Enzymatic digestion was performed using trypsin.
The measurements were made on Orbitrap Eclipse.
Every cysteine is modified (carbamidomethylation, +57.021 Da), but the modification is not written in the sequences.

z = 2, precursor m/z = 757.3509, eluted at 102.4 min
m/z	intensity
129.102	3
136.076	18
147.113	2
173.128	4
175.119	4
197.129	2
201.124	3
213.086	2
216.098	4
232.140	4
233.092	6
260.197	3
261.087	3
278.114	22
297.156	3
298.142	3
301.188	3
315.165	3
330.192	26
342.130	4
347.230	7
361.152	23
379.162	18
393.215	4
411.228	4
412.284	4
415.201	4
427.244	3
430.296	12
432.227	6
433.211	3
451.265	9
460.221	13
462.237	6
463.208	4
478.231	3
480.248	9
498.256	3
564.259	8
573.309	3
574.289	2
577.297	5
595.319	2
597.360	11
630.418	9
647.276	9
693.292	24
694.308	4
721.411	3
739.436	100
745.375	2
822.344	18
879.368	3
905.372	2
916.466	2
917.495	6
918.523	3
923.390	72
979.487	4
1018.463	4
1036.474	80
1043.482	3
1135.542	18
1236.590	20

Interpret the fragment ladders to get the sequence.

The precursor is at m/z 757.3509, its charge is 2+, and its neutral mass is 1512.687 Da.

From the C-terminus, the y series, with water plus one proton (19.018) as its origin:
y1 175.119: +156.101 = R
y2 232.140: +57.021 = G
y4 463.208: +231.068 = a gap consistent with A + C(+57.02)
y5 564.259: +101.051 = T
y6 693.292: +129.033 = E
y7 822.344: +129.052 = E
y8 923.390: +101.046 = T
y9 1036.474: +113.084 = L/I
y10 1135.542: +99.068 = V
y11 1236.590: +101.048 = T
Beyond the last y ion, up to the whole peptide (MH+): 277.10 = a gap consistent with N + Y

b series read N-terminus first; origin at a proton (1.007):
b2 278.114: +277.107 = a gap consistent with N + Y
b3 379.162: +101.048 = T
b4 478.231: +99.069 = V

Partial sequence: <gap 277.107>TVLTEET<gap 231.068>GR. Read L as L or I.

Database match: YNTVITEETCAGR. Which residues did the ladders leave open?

YN weighs 277.106, for the gap of 277.107.
C[Carbamidomethyl]A weighs 231.068, for the gap of 231.068.
The peptide's calculated mass is 1512.688 Da.

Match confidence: very high
Marked peaks: y9 at 1036.474 | y8 at 923.390 | y6 at 693.292 | b3-H2O at 361.152 | b2 at 278.114 | y11 at 1236.590 | y10 at 1135.542 | y7 at 822.344 | immonium Y at 136.076 | b3 at 379.162 | b4-H2O at 460.221 | y5 at 564.259 | y1 at 175.119 | int TV-CO at 173.128 | y4 at 463.208 | y2 at 232.140 | y9-H2O at 1018.463 | int NT at 216.098 | int NTV-H2O at 297.156 | b4 at 478.231 | int NTV at 315.165 | int TV at 201.124 | b2-NH3 at 261.087 | b5-H2O at 573.309 | y8-H2O at 905.372 | b5-NH3 at 574.289